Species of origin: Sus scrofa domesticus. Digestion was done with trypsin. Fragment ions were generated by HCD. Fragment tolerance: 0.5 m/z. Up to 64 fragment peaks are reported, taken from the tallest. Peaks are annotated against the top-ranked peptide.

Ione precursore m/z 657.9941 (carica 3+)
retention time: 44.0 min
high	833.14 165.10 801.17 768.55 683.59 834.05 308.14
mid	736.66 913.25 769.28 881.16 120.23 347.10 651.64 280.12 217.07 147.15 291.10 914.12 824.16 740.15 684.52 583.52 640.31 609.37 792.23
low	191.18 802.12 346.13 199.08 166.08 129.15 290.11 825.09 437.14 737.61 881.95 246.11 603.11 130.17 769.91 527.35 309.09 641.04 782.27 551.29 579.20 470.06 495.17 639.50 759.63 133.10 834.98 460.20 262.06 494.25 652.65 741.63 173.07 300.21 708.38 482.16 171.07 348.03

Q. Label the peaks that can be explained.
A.
- 147.15: y1
- 246.11: y2
- 347.10: y3
- 551.29: y5
- 782.27: y8
- 470.06: y9^2
- 583.52: y11^2
- 640.31: y12^2
- 683.59: y13^2
- 768.55: y15^2
- 833.14: y16^2
- 913.25: y17^2
- 609.37: y17^3
- 308.14: b2
- 437.14: b3
- 129.15: y1-H2O
- 708.38: y7-NH3
- 824.16: y16-H2O^2
- 290.11: b2-H2O
- 280.12: a2
- 740.15: y14^2 or b14^2
- 120.23: immonium F

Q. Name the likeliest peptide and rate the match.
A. FC[Carbamidomethyl]EGLSILNRGSSGM[Oxidation]TVK
Estimated probability: 99%
Other contenders: none in contention

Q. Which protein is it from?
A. Major seminal plasma glycoprotein PSP-I (P35495), residues 94 to 111; the same sequence is also encoded elsewhere (other genes: 3).